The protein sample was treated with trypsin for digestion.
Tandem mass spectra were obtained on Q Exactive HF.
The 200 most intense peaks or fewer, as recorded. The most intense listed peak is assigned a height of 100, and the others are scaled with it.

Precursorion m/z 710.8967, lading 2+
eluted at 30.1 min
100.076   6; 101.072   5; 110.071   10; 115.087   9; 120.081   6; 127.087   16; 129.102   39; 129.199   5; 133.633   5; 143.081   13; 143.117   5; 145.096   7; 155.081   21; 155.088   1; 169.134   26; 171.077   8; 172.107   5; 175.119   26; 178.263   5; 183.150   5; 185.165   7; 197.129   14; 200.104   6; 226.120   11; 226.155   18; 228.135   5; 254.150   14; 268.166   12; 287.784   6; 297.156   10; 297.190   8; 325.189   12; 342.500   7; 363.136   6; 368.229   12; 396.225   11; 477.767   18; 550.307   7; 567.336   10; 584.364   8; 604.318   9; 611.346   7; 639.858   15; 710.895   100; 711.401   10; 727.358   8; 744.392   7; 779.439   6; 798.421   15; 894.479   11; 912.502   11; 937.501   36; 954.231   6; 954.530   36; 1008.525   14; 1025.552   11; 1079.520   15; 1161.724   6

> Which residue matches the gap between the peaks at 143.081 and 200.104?
The step is 57.023; glycine (G) has residue mass 57.021 and matches it.

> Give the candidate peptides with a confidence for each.
AAGPVAPLC[+57.0215]PGRVR
Est. probability: 0.99
Other possibilities: none in contention

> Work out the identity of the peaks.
[(115.087, "a2"), (143.081, "b2"), (172.107, "a3"), (175.119, "y1"), (200.104, "b3"), (226.120, "int(AGP)"), (254.150, "int(GPV)"), (268.166, "int(PVA)"), (297.156, "b4"), (325.189, "int(AGPV)"), (368.229, "a5"), (396.225, "b5"), (477.767, "y8^2"), (567.336, "y5-NH3"), (584.364, "y5"), (611.346, "y11^2"), (639.858, "y12^2"), (710.895, "prec^2"), (711.401, "prec^2 13C"), (727.358, "y6-NH3"), (744.392, "y6"), (937.501, "y8-NH3"), (954.530, "y8"), (1008.525, "y9-NH3"), (1025.552, "y9")]

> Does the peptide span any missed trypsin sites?
Missed sites: 1, after R12.